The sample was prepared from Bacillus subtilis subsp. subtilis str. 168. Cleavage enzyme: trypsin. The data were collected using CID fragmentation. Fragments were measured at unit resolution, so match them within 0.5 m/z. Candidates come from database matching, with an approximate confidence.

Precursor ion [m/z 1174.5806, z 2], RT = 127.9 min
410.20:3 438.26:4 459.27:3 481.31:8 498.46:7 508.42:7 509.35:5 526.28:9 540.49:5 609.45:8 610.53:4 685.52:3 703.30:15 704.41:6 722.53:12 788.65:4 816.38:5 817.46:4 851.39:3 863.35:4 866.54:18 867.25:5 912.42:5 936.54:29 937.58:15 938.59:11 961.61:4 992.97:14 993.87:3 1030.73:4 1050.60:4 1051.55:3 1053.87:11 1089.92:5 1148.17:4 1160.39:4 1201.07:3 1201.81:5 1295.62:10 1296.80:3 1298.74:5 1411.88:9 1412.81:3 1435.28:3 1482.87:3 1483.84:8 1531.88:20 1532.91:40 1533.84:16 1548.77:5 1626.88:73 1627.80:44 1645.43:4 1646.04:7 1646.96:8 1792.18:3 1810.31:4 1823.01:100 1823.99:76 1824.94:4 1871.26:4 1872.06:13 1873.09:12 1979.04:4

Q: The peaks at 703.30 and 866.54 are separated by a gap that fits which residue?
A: The peaks are 163.24 apart, matching tyrosine (Y) with residue mass 163.06.

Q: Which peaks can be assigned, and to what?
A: [(540.49, "y4"), (703.30, "y5"), (866.54, "y6"), (1050.60, "y8"), (1295.62, "y11"), (1626.88, "y14"), (1823.01, "y16"), (961.61, "y17++"), (1979.04, "y18"), (1089.92, "y20++"), (526.28, "b6"), (722.53, "b8"), (1053.87, "b11"), (1298.74, "b14"), (1411.88, "b15"), (1482.87, "b16"), (1646.04, "b17"), (685.52, "y5-H2O"), (410.20, "b5-NH3"), (508.42, "b6-H2O"), (1792.18, "b18-NH3"), (498.46, "a6"), (1051.55, "y8 isotope"), (1296.80, "y11 isotope"), (1412.81, "b15 isotope"), (1627.80, "y14 isotope"), (1646.96, "b17 isotope"), (1823.99, "y16 isotope")]

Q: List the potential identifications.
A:
  AVAQGVPVPSFSSALAYYDSYR	99%

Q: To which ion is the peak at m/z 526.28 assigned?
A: m/z 526.28 is due to b6, that is, the first 6 residues (AVAQGV), charge 1+.

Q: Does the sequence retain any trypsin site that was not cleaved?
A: Missed sites: 0.

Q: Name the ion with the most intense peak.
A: m/z 1823.01 is due to y16, that is, the last 16 residues (PVPSFSSALAYYDSYR), charge 1+.

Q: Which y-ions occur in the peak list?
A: y4, y5, y6, y8, y11, y14, y16, y17, y18 and y20.